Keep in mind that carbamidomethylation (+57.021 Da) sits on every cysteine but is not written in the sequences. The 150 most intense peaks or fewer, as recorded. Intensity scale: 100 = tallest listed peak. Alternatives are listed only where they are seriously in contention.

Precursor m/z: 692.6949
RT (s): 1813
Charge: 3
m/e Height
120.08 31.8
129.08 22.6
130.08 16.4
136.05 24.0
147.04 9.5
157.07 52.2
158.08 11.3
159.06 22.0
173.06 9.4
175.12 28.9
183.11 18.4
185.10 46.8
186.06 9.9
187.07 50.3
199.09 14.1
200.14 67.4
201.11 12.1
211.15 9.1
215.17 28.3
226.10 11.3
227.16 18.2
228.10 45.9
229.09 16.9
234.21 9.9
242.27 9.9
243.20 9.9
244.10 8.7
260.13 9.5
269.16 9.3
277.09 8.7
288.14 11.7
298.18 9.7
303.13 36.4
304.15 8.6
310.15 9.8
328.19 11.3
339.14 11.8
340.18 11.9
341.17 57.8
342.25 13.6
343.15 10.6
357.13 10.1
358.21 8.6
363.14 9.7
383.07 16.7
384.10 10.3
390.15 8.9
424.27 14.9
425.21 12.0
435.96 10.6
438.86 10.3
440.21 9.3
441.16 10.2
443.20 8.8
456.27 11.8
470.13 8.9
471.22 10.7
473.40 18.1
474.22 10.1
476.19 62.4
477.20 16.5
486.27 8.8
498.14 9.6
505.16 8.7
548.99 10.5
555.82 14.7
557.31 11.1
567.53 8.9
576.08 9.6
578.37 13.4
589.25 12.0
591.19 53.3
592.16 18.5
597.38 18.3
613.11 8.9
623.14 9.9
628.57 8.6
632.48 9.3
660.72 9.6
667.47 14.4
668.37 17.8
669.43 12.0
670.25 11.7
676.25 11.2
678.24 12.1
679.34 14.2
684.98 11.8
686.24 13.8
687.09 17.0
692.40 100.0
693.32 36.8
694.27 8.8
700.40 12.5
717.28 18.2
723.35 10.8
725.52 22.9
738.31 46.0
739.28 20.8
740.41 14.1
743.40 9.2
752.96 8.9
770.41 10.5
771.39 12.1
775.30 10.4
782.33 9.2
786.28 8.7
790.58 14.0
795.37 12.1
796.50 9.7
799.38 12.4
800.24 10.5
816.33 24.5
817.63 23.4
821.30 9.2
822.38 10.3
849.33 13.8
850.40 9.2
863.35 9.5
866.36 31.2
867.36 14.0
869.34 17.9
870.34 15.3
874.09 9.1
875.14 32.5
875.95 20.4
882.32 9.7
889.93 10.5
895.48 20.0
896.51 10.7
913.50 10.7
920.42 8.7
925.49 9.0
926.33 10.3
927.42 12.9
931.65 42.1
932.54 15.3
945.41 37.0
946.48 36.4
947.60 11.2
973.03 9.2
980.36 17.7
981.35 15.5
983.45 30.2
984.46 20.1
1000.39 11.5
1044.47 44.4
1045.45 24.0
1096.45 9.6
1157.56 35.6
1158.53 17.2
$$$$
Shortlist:
#1 ALITSHFVNLNQFDGMLR [99%]
Mods: none; Calculated monoisotopic mass: 2075.0622 Da; Precursor error: +0.3 ppm; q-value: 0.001
Ions assigned:
- imm. F, 120.08
- a2+ or y1-H2O+, 157.07
- y1+, 175.12
- b2+, 185.10
- y2+, 288.14
- b3+, 298.18
- y4+, 476.19
- y4+ M+1, 477.20
- b5+, 486.27
- b10++, 548.99
- y5+, 591.19
- y5+ M+1, 592.16
- y6+, 738.31
- y6+ M+1, 739.28
- b13++, 743.40
- b7+, 770.41
- y7-NH3+, 849.33
- y7-NH3+ M+1, 850.40
- y7+, 866.36
- y7+ M+1, 867.36
- b8+, 869.34
- y15++, 889.93
- y8+, 980.36
- b9+, 983.45
- b9+ M+1, 984.46

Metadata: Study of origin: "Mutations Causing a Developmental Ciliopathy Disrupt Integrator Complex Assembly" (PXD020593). Organisms in this study: Drosophila melanogaster and Homo sapiens. The digesting enzyme was trypsin. Measurements were performed with Orbitrap Fusion as the instrument. MS2 resolution: low (0.5 m/z tolerance).